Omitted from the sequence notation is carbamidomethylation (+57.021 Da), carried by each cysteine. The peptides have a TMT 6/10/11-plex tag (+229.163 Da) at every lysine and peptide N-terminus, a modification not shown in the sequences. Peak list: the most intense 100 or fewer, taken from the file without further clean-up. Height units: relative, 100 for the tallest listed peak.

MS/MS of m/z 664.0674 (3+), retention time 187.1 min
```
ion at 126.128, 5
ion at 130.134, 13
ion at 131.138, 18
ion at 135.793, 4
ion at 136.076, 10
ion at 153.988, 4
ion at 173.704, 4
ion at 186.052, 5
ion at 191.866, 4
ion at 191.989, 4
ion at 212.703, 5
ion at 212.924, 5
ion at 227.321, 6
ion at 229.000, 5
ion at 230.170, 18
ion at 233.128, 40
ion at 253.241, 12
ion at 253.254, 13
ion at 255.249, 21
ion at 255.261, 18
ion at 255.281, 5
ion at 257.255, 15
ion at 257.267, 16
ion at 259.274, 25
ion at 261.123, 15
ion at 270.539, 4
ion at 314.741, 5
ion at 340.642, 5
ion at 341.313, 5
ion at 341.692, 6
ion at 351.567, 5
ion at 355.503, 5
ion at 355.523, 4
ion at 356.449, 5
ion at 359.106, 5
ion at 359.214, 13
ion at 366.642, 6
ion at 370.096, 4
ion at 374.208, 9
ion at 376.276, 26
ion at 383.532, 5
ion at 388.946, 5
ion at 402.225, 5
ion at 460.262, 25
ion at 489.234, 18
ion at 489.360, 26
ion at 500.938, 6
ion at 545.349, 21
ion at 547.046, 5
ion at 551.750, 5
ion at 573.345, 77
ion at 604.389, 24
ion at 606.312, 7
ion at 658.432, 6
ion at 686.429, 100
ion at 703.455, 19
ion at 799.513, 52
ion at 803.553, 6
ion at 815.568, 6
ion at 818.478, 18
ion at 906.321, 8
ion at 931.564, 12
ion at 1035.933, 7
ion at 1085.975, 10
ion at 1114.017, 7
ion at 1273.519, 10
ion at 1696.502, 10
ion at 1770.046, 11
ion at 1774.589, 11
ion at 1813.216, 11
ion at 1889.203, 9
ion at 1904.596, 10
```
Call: ETLILPYLDVDLK 99%
Monoisotopic mass: 1989.1804 Da | Precursor neutral mass: 1989.180 Da | Order not fixed by the main ion series: P6-Y7
Assigned peaks: tag reporter 126.128 | tag reporter 130.134 | tag reporter 131.138 | imm(Y) 136.076 | cleaved tag 230.170 | internal PY-CO 233.128 | internal PY 261.123 | b1 359.214 | internal LPY 374.208 | y1 376.276 | b2 460.262 | internal PYLD 489.234 | y2 489.360 | a3 545.349 | b3 573.345 | y3 604.389 | a4 658.432 | b4 686.429 | y4 703.455 | b5 799.513 | y5 818.478 | y6 931.564

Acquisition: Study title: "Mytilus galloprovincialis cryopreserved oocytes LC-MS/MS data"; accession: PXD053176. The sample material stems from Mytilus galloprovincialis. Sample details: material: oocytes; multiplexed conditions: seawater control, DMSO 1.5 M, ethylene glycol 1.5 M, each cryoprotectant with flash freezing or monitored slow freezing; fraction: 6. Proteins were digested with trypsin. MS instrument: LTQ Orbitrap Elite.